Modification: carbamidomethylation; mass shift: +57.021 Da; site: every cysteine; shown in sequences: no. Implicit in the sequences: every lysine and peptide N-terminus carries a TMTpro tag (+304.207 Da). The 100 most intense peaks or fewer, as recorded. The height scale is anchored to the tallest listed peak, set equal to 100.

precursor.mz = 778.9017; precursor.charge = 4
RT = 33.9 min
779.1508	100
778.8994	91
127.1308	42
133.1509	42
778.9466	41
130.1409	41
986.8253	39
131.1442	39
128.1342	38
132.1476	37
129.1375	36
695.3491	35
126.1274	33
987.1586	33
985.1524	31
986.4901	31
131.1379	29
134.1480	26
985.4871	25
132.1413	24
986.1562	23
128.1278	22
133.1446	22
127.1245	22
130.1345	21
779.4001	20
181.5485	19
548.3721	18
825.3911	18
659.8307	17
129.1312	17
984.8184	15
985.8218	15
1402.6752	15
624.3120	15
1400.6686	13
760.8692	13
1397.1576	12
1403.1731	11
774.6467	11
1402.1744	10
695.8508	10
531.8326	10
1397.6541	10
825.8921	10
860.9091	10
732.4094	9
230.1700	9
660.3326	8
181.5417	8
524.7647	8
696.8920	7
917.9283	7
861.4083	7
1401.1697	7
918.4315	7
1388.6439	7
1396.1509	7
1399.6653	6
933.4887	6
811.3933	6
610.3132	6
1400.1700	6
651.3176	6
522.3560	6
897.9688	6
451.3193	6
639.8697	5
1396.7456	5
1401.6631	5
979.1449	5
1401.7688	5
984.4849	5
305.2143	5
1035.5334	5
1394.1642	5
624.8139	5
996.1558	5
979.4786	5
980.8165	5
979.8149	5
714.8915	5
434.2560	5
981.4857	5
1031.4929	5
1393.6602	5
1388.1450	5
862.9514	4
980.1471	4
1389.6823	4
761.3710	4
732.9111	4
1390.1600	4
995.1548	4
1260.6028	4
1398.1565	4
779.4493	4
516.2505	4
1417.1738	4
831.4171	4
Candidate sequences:
- EEREAEAQAAMEANSEGSLTRPK - very strong, 99%
Modified residues: only the fixed ones; Chemical formula: C116[13C]14H216N34[15N]4O47S; Backbone bonds with an ion: 12 of 22; From protein: Complexin-1 (Cplx1, P63040); Position in protein: 76-98; Species: Mus musculus; Observed mass: 3111.578 Da
Fragment matches: y1 at 451.3193, y2 at 548.3721, y7++ at 531.8326, y9++ at 639.8697, y10++ at 696.8920, y11++ at 732.4094, y14++ at 897.9688, y15++ at 933.4887, b1 at 434.2560, b6++ at 524.7647, b8++ at 624.3120, b9++ at 659.8307, b10 at 1389.6823, b10++ at 695.3491, b11++ at 760.8692, b12++ at 825.3911, b13++ at 860.9091, b14++ at 917.9283, b4-NH3 at 831.4171, b6-NH3 at 1031.4929, b6-NH3++ at 516.2505, b9-NH3++ at 651.3176, p-NH3++++ at 774.6467, p++++ at 778.8994, tag ion at 305.2143, reporter at 126.1274, reporter at 127.1245, reporter at 127.1308, reporter at 128.1278, reporter at 128.1342, reporter at 129.1312, reporter at 129.1375, reporter at 130.1345, reporter at 130.1409, reporter at 131.1379, reporter at 131.1442, reporter at 132.1413, reporter at 132.1476, reporter at 133.1446, reporter at 133.1509, reporter at 134.1480, b8++ iso1 at 624.8139, b9++ iso1 at 660.3326, b10++ iso1 at 695.8508, y11++ iso1 at 732.9111, b11++ iso1 at 761.3710, p++++ iso1 at 779.1508, p++++ iso2 at 779.4001, b12++ iso1 at 825.8921, b13++ iso1 at 861.4083, b14++ iso1 at 918.4315

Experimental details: Sample: Mus musculus. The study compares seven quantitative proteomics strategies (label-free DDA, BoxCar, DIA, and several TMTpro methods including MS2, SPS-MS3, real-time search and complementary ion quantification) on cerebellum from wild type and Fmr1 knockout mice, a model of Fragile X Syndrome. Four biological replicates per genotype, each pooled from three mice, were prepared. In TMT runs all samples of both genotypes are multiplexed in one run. Conditions of this sample: material: cerebellum; tmt mix: wild type and Fmr1 knockout. Enzymatic digestion was performed using trypsin. Instrument: Orbitrap Eclipse; fragmentation: HCD.